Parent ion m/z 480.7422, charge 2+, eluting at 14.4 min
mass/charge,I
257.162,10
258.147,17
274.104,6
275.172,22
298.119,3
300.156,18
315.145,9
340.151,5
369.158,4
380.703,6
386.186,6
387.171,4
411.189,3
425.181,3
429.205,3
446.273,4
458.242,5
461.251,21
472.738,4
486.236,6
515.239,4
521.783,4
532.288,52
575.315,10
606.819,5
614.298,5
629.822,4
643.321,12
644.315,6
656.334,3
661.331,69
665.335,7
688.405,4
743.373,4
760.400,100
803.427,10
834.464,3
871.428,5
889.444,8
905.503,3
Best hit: AEVEAWQK
Est. probability: 0.99
PTMs: none
Calculated mass: 959.4712 Da
Matched intensity: 76%
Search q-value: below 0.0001
From protein: Ribosomal protein S1 family protein (MXAN_3559, Q1D6H1)
Organism: Myxococcus xanthus
Matched peaks: y2 = 275.172, y3 = 461.251, y4 = 532.288, y5 = 661.331, y6 = 760.400, y6(2+) = 380.703, y7 = 889.444, b3 = 300.156, y2-H2O = 257.162, y2-NH3 = 258.147, y5-H2O = 643.321, y6-NH3 = 743.373, y7-H2O = 871.428, b4-H2O = 411.189, int(WQ) = 315.145, int(VEAW) = 486.236

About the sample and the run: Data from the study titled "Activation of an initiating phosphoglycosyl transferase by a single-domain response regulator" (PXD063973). This sample is of Myxococcus xanthus DK 1622 origin. Experimental condition: strain: DK1622 background; material: cells. Protease for the digest: trypsin. Instrument: Orbitrap Exploris 480 (fragmentation by HCD).